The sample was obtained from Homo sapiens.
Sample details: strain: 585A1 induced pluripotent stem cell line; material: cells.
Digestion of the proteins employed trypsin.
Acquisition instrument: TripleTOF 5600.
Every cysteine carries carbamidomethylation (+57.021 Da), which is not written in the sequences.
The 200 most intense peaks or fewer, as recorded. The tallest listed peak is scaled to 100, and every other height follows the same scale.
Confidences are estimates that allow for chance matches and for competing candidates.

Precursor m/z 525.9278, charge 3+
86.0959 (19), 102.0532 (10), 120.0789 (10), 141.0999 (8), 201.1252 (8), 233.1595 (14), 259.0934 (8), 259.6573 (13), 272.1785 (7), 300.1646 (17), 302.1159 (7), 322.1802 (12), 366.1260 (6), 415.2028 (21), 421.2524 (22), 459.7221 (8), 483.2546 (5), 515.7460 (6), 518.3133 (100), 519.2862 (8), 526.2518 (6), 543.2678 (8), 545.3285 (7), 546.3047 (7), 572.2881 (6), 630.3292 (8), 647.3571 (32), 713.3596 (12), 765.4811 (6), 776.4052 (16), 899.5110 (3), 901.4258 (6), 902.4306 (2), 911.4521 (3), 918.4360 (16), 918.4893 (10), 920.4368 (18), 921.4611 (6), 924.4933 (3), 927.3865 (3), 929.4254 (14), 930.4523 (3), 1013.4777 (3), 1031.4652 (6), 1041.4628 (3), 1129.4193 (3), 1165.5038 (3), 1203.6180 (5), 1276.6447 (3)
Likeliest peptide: IWDLQGSEEPVFR
Assignment confidence: high, 99%
Mods: none
Error: -7.2 ppm
Bonds covered: 9 of 12
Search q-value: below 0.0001
Source protein: WD repeat-containing protein 74 (WDR74, Q6RFH5)
Location: 157-169
Organism: Homo sapiens
Neutral mass: 1574.762 Da
What each peak is: y2 = 322.1802, y3 = 421.2524, y4 = 518.3133, y4++ = 259.6573, y5 = 647.3571, y6 = 776.4052, y8 = 920.4368, b2 = 300.1646, b3 = 415.2028, b6 = 713.3596, b8 = 929.4254, y5-NH3 = 630.3292, y9-NH3 = 1031.4652, y9-H2O++ = 515.7460, y10-H2O++ = 572.2881, b9-NH3 = 1041.4628, a2 = 272.1785, int(EE) = 259.0934, imm L/I = 86.0959, imm E = 102.0532, imm F = 120.0789